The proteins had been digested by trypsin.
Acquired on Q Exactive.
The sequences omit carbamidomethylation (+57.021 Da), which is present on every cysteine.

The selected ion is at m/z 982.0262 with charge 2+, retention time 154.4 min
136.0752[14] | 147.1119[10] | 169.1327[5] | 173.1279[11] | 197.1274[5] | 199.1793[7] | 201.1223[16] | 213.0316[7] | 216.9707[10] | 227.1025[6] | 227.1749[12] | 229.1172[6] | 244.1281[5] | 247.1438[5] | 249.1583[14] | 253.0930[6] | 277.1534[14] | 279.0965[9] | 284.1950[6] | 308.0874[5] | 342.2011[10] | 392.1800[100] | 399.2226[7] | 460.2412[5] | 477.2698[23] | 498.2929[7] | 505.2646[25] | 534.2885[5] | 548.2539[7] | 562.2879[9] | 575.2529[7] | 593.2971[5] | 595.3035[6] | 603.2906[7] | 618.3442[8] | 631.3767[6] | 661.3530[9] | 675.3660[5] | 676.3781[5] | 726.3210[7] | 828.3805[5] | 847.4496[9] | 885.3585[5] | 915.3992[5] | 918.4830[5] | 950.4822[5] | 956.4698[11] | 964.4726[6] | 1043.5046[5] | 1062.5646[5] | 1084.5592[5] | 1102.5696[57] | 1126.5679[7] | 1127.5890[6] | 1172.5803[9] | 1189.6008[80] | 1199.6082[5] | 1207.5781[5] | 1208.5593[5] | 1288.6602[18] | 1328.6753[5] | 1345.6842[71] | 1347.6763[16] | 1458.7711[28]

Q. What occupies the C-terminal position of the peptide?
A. K (lysine).

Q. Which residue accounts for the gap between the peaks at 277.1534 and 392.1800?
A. The distance between the peaks is 115.0266, which fits the residue mass of aspartate (D), 115.0269.

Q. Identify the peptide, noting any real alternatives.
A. LYDLLGVSPSASENELKK (prob. 0.85) / LYDILGVSPSASENELKK (prob. 0.15)
The I/L forms fit the peaks equally well.

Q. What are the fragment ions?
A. 147.1119 [y1]; 631.3767 [y5]; 847.4496 [y7]; 918.4830 [y8]; 1102.5696 [y10]; 1189.6008 [y11]; 595.3035 [y11++]; 1288.6602 [y12]; 1345.6842 [y13]; 1458.7711 [y14]; 277.1534 [b2]; 392.1800 [b3]; 505.2646 [b4]; 618.3442 [b5]; 675.3660 [b6]; 1084.5592 [y10-H2O]; 1172.5803 [y11-NH3]; 1328.6753 [y13-NH3]; 249.1583 [a2]; 477.2698 [a4]; 199.1793 [internal LL-CO]; 201.1223 [internal DL-CO]; 227.1749 [internal LL]; 229.1172 [internal DL]; 244.1281 [internal GVS]; 279.0965 [internal YD]; 284.1950 [internal LLG]; 342.2011 [internal DLL]; 399.2226 [internal DLLG]; 136.0752 [imm Y]

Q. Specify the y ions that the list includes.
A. y1, y5, y7, y8, y10, y11, y12, y13 and y14.

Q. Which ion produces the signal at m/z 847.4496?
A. m/z 847.4496 is y7: the last 7 residues (SENELKK), charge 1+.

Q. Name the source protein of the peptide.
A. DnaJ homolog subfamily A member 2 (dnaja2b, Q7ZVS0), residues 9 to 26 (not unique: other genes encoding it, 1).

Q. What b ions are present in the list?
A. b2, b3, b4, b5 and b6.